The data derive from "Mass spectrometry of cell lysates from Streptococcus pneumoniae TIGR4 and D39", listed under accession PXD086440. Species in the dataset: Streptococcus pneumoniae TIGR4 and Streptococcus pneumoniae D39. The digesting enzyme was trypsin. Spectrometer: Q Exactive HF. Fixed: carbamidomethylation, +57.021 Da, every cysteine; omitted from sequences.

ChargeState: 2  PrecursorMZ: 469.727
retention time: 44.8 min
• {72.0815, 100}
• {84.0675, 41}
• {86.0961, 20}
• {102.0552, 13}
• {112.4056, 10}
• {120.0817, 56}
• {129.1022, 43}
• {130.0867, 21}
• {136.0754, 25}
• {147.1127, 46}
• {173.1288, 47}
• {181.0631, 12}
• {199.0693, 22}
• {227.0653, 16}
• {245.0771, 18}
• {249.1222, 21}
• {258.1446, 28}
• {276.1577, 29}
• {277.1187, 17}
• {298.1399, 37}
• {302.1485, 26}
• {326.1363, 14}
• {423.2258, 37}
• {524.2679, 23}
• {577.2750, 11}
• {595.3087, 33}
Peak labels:
  147.11 y_1 +K
  276.16 y_2 +E
  423.23 y_3 +F
  524.27 y_4 +T
  595.31 y_5 +A
  245.08 b_2 +ED
  129.10 y_1-H2O
  130.09 y_1-NH3
  258.14 y_2-H2O
  227.07 b_2-H2O
  326.14 b_3-H2O
  102.06 a_1
  249.12 int. TF
  277.12 int. FE
  72.08 imm V
  120.08 imm F
Best hit: EDVATFEK (0.99)
PTMs: none
Elemental formula: C41H63N9O16
Calculated monoisotopic mass: 937.4393 Da
Bonds covered: 6 of 7
Protein match: PTS system mannose-specific EIIAB component (manL, A0A0H2ZLY8)
Protein positions: 291-298
Taxon: Streptococcus pneumoniae
Precursor neutral mass: 937.439 Da
Order taken from the database: E1-D2